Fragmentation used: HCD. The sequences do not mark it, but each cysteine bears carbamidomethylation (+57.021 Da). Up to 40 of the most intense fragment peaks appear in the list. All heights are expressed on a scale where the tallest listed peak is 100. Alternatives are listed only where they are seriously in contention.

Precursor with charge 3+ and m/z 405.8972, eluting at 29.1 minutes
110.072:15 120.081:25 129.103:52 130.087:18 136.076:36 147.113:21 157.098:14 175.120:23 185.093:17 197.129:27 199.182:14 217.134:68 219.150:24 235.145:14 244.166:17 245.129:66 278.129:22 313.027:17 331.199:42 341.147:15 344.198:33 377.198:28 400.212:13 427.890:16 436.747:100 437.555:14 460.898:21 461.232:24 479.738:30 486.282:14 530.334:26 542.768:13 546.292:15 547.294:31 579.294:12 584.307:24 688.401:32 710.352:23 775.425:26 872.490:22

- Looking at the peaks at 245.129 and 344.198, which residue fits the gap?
  Observed 99.069, residue mass 99.068, matched to valine (V).

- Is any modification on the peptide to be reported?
  Nope.

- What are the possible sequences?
  * PFVPSSAAKPSK	99%

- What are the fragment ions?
  120.08: immonium F, 129.10: y1-H2O, 130.09: y1-NH3, 147.11: y1, 157.10: y3-H2O²⁺, 185.09: int PS, 197.13: int VP, 217.13: a2, 245.13: b2, 331.20: y3, 344.20: b3, 436.75: y9²⁺, 486.28: y10²⁺, 530.33: y5, 688.40: y7, 872.49: y9

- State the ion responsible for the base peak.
  m/z 436.747 is due to y9²⁺, that is, the last 9 residues (PSSAAKPSK), charge 2+.

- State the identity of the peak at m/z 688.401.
  Peak at m/z 688.401, assigned y7: the last 7 residues (SAAKPSK), charge 1+.

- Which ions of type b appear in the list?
  b2 and b3.